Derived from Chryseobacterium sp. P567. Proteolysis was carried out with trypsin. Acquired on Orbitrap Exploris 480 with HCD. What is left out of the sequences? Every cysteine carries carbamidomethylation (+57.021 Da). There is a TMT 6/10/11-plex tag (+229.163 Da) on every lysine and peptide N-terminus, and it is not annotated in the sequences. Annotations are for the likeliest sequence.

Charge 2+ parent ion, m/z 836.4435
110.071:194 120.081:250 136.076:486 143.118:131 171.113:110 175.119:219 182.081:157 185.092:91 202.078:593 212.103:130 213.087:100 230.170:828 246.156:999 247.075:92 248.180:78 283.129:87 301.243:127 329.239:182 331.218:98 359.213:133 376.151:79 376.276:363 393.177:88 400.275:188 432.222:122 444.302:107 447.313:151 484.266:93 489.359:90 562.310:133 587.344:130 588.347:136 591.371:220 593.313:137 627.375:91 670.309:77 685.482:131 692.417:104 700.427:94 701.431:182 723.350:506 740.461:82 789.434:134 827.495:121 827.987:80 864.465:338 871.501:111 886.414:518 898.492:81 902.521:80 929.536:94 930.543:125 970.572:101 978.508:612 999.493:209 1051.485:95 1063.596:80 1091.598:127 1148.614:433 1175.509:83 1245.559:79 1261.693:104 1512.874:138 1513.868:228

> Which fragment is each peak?
imm(F) at 120.081, imm(Y) at 136.076, y1 at 182.081, intact tag at 230.170, y2 at 283.129, b1 at 331.218, y3-H2O at 393.177, b2 at 444.302, b3 at 591.371, b4 at 692.417, b6 at 864.465, b7 at 978.508, a8 at 1063.596, b8 at 1091.598, b9 at 1148.614, b10 at 1261.693

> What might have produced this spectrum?
TLFTGDNIGLQTY
Conf.: 0.99
Runners-up: none found

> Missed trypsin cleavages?
Missed cleavages: none.

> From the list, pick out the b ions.
b1, b2, b3, b4, b6, b7, b8, b9 and b10.

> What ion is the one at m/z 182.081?
The ion y1 accounts for m/z 182.081: the last residue (Y), charge 1+.

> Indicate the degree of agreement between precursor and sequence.
The m/z should be 836.4432 in theory, so the error is +0.4 ppm.